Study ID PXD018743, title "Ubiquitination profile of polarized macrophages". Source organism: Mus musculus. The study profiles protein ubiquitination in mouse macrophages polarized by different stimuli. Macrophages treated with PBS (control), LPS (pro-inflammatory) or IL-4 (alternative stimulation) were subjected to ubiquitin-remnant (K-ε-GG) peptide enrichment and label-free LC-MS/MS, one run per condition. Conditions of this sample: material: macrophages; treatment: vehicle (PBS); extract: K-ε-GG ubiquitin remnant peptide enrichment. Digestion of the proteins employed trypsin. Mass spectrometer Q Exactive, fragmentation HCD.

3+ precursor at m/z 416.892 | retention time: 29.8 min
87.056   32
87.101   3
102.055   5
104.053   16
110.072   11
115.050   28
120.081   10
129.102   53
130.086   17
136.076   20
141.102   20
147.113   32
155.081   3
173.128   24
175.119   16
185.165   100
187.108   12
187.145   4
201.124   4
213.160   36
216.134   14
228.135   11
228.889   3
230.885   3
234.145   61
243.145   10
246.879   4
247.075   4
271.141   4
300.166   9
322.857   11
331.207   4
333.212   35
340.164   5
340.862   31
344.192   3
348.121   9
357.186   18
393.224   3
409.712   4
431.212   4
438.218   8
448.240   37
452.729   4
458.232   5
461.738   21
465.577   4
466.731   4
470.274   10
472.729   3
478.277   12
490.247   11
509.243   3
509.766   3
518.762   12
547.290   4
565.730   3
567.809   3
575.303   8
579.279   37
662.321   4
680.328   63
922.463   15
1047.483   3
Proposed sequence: VLNK(+114.04)TMDVSK
Reliability: firm
Modified residues: a diglycine remnant of ubiquitin on K4 | Bond coverage: 9 of 9 | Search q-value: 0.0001 | Source protein: Proteasome subunit alpha type-4 (Psma4, Q9R1P0) | Residues: 196-205 | Taxon: Mus musculus | Residues whose order the peaks leave open: none
What each peak is: 147.113: y1, 234.145: y2, 333.212: y3, 448.240: y4, 579.279: y5, 680.328: y6, 922.463: y7, 461.738: y7++, 518.762: y8++, 575.303: y9++, 213.160: b2, 129.102: y1-H2O, 130.086: y1-NH3, 216.134: y2-H2O, 431.212: y4-NH3, 662.321: y6-H2O, 452.729: y7-H2O++, 185.165: a2, 187.108: VS internal, 228.135: LN internal, 247.075: MD internal, 344.192: K(+114.04)T internal, 348.121: TMD internal, 357.186: NK(+114.04) internal, 458.232: NK(+114.04)T internal, 470.274: LNK(+114.04) internal, 87.056: imm. N, 104.053: imm. M